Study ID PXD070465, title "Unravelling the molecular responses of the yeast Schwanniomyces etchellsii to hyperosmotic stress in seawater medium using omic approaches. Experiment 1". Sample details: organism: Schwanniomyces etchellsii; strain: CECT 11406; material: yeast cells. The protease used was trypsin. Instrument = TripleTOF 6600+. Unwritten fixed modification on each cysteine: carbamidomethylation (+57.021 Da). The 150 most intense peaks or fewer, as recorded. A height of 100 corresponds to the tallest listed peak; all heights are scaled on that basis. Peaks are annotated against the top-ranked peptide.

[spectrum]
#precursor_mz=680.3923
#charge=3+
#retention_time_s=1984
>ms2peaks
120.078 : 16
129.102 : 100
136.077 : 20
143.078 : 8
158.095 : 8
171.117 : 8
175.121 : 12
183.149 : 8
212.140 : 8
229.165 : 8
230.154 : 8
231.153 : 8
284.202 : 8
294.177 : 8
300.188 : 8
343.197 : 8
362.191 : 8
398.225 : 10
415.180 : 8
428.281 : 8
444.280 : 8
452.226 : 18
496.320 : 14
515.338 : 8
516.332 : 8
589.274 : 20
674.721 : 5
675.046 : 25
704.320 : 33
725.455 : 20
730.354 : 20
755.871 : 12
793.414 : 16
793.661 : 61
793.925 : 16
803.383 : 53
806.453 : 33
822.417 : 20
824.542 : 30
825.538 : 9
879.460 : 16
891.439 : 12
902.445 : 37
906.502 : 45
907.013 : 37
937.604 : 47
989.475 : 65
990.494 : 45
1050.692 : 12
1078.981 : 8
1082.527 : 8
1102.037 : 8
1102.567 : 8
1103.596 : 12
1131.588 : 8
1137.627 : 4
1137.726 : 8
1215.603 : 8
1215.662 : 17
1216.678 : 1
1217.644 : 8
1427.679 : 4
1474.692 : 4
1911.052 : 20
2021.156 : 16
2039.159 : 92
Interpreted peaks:
175.121: y1 +R
452.226: y3 +YN
589.274: y4 +H
704.320: y5 +D
803.383: y6 +V
902.445: y7 +V
989.475: y8 +S
1102.567: y9 +L
1215.662: y10 +L
806.453: y14^2+
906.502: y16^2+ +TV
1911.052: y17 +V
428.281: b4
725.455: b7 +SPL
937.604: b9 +VL
1050.692: b10 +L
1137.726: b11 +S
158.095: y1-NH3
674.721: precursor-NH3^3+
2039.159: precursor
136.077: Y immonium
Sequence: KVTVSPLVLLSVVDHYNR, probability 99%
Modifications: none | Chemical formula: C93H155N25O26 | Monoisotopic mass: 2038.1575 Da | Matched intensity: 46% | Bond coverage: 13 of 17 | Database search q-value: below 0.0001 | Observed mass: 2038.155 Da